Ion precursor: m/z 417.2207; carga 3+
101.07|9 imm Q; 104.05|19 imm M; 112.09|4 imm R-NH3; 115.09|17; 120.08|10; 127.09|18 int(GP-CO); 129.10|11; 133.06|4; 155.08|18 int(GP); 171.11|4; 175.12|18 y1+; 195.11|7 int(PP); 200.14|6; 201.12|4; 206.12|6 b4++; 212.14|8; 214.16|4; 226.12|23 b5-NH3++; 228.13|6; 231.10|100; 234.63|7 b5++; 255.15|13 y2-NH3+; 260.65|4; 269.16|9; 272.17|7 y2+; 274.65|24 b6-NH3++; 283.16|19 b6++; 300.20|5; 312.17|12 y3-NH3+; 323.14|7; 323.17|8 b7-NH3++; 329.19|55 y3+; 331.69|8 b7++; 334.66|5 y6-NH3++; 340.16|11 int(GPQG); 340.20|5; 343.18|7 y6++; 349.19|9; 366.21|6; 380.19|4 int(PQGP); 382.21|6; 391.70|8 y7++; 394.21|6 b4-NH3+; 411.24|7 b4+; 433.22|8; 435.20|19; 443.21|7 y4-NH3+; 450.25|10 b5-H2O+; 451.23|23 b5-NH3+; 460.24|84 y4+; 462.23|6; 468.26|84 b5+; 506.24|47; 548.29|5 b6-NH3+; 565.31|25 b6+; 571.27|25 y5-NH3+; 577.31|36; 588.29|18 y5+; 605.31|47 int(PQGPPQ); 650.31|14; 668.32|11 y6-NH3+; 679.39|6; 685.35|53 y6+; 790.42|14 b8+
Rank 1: KGPQGPPQMGPR
Reliability: 99%
Modified residues: none | Chemical formula: C53H88N18O15S | Calculated monoisotopic mass: 1248.6397 Da | Intensity explained: 67% | Cleavages seen: 8 of 11 | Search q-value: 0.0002 | Protein's organism: Marchantia polymorpha

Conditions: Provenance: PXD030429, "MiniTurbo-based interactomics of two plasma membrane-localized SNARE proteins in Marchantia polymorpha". The sample was prepared from Marchantia polymorpha. For digestion, trypsin was used. Fragment spectra were generated by HCD and measured on Q Exactive.